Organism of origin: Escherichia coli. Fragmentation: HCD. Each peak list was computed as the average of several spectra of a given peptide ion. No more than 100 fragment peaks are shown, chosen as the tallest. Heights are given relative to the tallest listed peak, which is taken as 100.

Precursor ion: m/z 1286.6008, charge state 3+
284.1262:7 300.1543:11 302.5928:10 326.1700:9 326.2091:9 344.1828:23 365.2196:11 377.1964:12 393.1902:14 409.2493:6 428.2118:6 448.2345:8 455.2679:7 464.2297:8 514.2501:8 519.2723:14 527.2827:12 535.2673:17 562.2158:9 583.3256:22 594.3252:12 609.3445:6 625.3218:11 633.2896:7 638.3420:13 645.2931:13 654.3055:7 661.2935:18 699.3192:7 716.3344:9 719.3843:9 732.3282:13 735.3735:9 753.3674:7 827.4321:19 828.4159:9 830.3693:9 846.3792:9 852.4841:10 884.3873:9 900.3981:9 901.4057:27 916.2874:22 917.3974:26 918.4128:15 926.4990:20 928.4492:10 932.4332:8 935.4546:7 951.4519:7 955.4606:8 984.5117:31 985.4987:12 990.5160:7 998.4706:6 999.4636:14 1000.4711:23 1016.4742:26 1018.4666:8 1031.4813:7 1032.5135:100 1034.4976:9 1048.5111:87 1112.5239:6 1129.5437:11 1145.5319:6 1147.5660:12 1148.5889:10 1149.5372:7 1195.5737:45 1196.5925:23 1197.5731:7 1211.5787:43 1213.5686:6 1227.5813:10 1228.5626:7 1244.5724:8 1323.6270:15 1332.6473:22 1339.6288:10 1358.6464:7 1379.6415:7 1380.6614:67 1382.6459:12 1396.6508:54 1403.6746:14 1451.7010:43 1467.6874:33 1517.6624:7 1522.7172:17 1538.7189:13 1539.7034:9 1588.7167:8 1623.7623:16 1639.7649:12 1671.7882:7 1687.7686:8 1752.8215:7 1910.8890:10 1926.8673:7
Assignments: 300.1543 = b3, 393.1902 = y3, 464.2297 = y4, 514.2501 = int(PSETV), 535.2673 = y5, 562.2158 = b5, 633.2896 = a6, 661.2935 = b6, 732.3282 = b7, 735.3735 = y7, 846.3792 = b8, 900.3981 = b9-NH3, 917.3974 = b9, 918.4128 = b9 isotope, 951.4519 = y9, 955.4606 = y19-NH3^2+, 984.5117 = y10-CH4SO, 985.4987 = y10-CH4SO isotope, 998.4706 = b10-H2O, 999.4636 = b10-NH3, 1016.4742 = b10, 1031.4813 = y10-NH3, 1048.5111 = y10, 1112.5239 = b11-NH3, 1129.5437 = b11, 1147.5660 = y11-CH4SO, 1211.5787 = y11, 1227.5813 = b12-NH3, 1228.5626 = y24^2+, 1244.5724 = b12, 1332.6473 = y13-CH4SO, 1339.6288 = y12, 1379.6415 = y13-NH3, 1396.6508 = y13, 1403.6746 = y14-CH4SO, 1467.6874 = y14, 1517.6624 = b15, 1538.7189 = y15, 1539.7034 = y15 isotope, 1588.7167 = b16, 1623.7623 = b17-CH4SO, 1639.7649 = y16, 1687.7686 = b17, 1926.8673 = y19
Assignment: AEVM(ox)DVANAVLDGTDAVMLSAETAAGQYPSETVAAM(ox)AR (0.70); or AEVM(ox)DVANAVLDGTDAVM(ox)LSAETAAGQYPSETVAAMAR (0.30)
The doubt is over which residue is modified.
Protein match: Pyruvate kinase II (pykA, P21599) | Residues: 299-336 | Organism: Escherichia coli